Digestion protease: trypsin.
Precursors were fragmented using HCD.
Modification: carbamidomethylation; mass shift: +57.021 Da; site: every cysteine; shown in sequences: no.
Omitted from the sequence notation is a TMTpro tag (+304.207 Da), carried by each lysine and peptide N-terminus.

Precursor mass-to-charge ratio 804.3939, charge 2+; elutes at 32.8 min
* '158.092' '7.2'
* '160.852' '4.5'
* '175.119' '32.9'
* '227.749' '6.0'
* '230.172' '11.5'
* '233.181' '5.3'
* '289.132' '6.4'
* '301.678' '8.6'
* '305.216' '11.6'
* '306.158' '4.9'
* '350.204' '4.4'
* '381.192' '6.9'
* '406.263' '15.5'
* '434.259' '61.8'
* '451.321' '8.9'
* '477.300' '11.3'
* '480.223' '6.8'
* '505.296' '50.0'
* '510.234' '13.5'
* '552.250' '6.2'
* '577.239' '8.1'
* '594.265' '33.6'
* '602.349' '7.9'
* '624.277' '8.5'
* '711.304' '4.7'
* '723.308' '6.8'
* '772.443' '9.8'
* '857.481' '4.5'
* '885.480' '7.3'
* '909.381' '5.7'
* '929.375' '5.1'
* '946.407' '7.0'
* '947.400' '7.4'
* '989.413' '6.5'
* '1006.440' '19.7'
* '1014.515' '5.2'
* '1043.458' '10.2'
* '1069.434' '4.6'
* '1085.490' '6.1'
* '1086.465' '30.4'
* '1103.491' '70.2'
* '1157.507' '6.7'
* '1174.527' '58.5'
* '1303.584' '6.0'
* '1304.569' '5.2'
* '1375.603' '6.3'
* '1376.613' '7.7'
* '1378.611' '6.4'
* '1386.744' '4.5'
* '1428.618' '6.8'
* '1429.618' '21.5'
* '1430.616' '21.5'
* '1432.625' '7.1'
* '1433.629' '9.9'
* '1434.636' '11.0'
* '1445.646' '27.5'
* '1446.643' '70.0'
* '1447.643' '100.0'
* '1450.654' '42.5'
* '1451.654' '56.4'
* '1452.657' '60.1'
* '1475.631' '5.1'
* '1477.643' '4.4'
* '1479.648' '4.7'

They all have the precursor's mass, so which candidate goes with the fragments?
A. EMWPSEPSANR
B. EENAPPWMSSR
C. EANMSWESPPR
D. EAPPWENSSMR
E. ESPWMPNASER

Best fit: D

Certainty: 0.99
Fragment ions: 175.12 is y1, 306.16 is y2, 480.22 is y4, 594.27 is y5, 723.31 is y6, 909.38 is y7, 1006.44 is y8, 1103.49 is y9, 552.25 is y9++, 1174.53 is y10, 434.26 is b1, 505.30 is b2, 602.35 is b3, 885.48 is b5, 1014.52 is b6, 158.09 is y1-NH3, 289.13 is y2-NH3, 577.24 is y5-NH3, 989.41 is y8-NH3, 1085.49 is y9-H2O, 1086.47 is y9-NH3, 1157.51 is y10-NH3, 406.26 is a1, 477.30 is a2, 857.48 is a5, 381.19 is internal PPW, 510.23 is internal PPWE, 624.28 is internal PPWEN, 711.30 is internal PPWENS, 305.22 is tag ion